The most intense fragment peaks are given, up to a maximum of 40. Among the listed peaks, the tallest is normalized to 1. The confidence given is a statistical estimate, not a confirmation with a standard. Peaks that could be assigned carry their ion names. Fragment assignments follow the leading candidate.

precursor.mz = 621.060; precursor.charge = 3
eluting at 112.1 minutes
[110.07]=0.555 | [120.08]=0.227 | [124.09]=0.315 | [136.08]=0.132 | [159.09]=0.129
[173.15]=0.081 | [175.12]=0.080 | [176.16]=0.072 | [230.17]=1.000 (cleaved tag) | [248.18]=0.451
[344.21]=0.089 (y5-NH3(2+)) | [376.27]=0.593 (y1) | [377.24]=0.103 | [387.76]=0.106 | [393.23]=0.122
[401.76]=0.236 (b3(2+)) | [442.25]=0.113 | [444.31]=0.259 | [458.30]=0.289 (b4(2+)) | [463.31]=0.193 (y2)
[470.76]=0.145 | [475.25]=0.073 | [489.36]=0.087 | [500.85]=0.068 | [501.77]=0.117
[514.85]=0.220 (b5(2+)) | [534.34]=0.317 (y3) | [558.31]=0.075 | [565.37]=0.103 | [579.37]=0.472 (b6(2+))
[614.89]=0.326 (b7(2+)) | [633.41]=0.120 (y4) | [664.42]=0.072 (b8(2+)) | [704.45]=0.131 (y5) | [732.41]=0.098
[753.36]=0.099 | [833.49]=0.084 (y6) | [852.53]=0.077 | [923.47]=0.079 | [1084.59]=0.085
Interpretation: [+229.1629]-K[+229.1629]QSLLEAVASK[+229.1629] 99%
Mods: a TMT 6/10/11-plex tag on the N-terminus, a TMT 6/10/11-plex tag on K1 and a TMT 6/10/11-plex tag on K11
Monoisotopic mass: 1860.1653 Da
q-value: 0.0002
Organism: Mus musculus

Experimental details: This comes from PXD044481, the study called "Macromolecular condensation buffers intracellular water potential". The sample derives from Mus musculus. Recorded for this sample: material: primary lung fibroblasts; tmt channels: control, hypoosmotic, hyperosmotic, low temperature, high temperature (duplicates) mixed in one run. The digest was prepared with trypsin. Instrument used: Q Exactive. Fragmentation used: HCD.